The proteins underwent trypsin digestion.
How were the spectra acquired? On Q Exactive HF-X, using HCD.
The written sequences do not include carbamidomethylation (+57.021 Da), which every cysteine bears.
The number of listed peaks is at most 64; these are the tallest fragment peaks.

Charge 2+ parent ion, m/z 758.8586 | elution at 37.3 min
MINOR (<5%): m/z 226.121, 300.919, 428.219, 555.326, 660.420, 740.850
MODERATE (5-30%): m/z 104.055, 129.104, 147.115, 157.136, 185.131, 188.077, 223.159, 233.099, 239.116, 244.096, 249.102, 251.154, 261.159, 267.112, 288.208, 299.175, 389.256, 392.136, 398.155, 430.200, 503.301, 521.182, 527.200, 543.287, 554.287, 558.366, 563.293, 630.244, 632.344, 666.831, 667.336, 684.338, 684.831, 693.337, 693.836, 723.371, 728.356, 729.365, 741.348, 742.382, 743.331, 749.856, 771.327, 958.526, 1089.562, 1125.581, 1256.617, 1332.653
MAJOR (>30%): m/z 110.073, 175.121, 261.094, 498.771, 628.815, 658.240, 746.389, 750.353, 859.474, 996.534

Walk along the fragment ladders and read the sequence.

The precursor ion (m/z 758.8586, charge 2+) has a neutral mass of 1515.703 Da.

In the y series, reading runs from the C-terminus and begins at water plus a proton (19.018):
y1 175.121: +156.103 = R
y2 288.208: +113.087 = L/I
y3 389.256: +101.048 = T
y4 503.301: +114.045 = N
y5 632.344: +129.043 = E
y6 746.389: +114.045 = N
y7 859.474: +113.085 = L/I
y8 996.534: +137.060 = H
y9 1125.581: +129.047 = E
y10 1256.617: +131.036 = M
Last y ion to MH+: 260.09 = possibly E + M (order not shown)

b ions read from the N-terminal end; the starting point is a proton (1.007):
b2 261.094: +260.087 = possibly E + M (order not shown)
b3 392.136: +131.042 = M
b4 521.182: +129.046 = E
b5 658.240: +137.058 = H
b6 771.327: +113.087 = L/I

From these steps alone: <260.087>MEHLNENTLR. Mass does not tell L from I, so L stands for either.

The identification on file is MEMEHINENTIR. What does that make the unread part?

- ME: calculated 260.083, observed 260.087
Its calculated mass is 1515.681 Da, and the precursor gives 1515.703.

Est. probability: 99%
Fragment assignments: immonium M at 104.055, immonium H at 110.073, y1 at 175.121, HI-CO internal at 223.159, a2 at 233.099, EH-CO internal at 239.116, NE internal at 244.096, EH-H2O internal at 249.102, HI internal at 251.154, b2 at 261.094, EH internal at 267.112, y2 at 288.208, y3 at 389.256, b3 at 392.136, MEH internal at 398.155, y8^2 at 498.771, y4 at 503.301, b4 at 521.182, EMEH internal at 527.200, y9-H2O^2 at 554.287, y9^2 at 563.293, y10^2 at 628.815, a5 at 630.244, y5 at 632.344, b5 at 658.240, y11-H2O^2 at 684.338, y11^2 at 693.337, y11^2 13C at 693.836, y6-NH3 at 729.365, a6 at 743.331, y6 at 746.389, parent-H2O^2 at 749.856, b6 at 771.327, y7 at 859.474, y8 at 996.534, y9 at 1125.581, y10 at 1256.617